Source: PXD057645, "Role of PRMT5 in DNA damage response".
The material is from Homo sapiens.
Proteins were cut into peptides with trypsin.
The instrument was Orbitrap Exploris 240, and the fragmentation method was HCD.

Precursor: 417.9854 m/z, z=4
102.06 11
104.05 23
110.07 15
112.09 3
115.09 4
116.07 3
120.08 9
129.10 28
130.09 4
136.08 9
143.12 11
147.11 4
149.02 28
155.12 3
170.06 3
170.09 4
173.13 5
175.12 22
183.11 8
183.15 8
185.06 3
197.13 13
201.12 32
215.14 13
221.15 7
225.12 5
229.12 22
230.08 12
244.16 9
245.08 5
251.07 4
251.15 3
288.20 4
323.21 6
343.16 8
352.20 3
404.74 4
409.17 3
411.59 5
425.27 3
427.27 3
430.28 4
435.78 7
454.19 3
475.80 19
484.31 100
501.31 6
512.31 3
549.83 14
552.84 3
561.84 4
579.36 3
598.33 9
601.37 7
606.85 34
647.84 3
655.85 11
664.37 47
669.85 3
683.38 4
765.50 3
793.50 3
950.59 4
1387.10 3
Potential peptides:
1. VELDNMPLRGKQLR 0.99
Calculated mass: 1667.9141 Da
Mass error: -1.0 ppm
Backbone bonds with an ion: 9 of 13
Assignments: {"102.06": "Imm-E", "104.05": "Imm-M", "112.09": "Imm-R-NH3", "175.12": "y1", "201.12": "a2", "229.12": "b2", "230.08": "int(DN)", "288.20": "y2", "323.21": "y8 3+", "343.16": "int(LDN)", "427.27": "y7-NH3 2+", "435.78": "y7 2+", "475.80": "y8-NH3 2+", "484.31": "y8 2+", "549.83": "y9 2+", "598.33": "y10-NH3 2+", "601.37": "y5", "606.85": "y10 2+", "655.85": "y11-NH3 2+", "664.37": "y11 2+", "950.59": "y8-NH3"}